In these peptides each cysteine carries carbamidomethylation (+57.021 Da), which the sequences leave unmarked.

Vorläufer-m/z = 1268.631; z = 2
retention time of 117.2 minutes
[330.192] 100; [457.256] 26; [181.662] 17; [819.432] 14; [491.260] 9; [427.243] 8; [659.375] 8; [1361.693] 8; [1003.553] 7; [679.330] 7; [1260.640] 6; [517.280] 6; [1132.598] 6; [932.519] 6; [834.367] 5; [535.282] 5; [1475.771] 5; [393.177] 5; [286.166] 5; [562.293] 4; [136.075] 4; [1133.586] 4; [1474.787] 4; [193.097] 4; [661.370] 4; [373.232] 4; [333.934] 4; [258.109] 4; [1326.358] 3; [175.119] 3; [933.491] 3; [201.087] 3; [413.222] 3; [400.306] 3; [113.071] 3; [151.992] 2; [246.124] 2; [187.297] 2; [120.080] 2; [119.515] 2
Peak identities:
  175.119 y1 +R
  491.260 y4 +SQT
  562.293 y5 +A
  661.370 y6 +V
  819.432 y8 +GT
  932.519 y9 +L
  1003.553 y10 +A
  1132.598 y11 +E
  1260.640 y12 +Q
  1361.693 y13 +T
  1474.787 y14 +L
  201.087 b2 +AE
  258.109 b3 +G
  834.367 b8
  136.075 immonium Y
Putative peptide: AEGYVDQAVELTQEALGTVASQTR (99%)
Modified residues: none; Theoretical neutral mass: 2535.2453 Da; Intensity explained: 27%; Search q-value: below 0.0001; Protein match: Heparin-binding hemagglutinin (hbhA, P9WIP9); Order not shown by the fragments: A1-E2, Y4-A8, V9-E10, G17-T18, S21-T23

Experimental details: Material from Mycobacterium tuberculosis H37Rv was analysed. Proteins were cut into peptides with trypsin. Acquisition was done on Orbitrap Eclipse.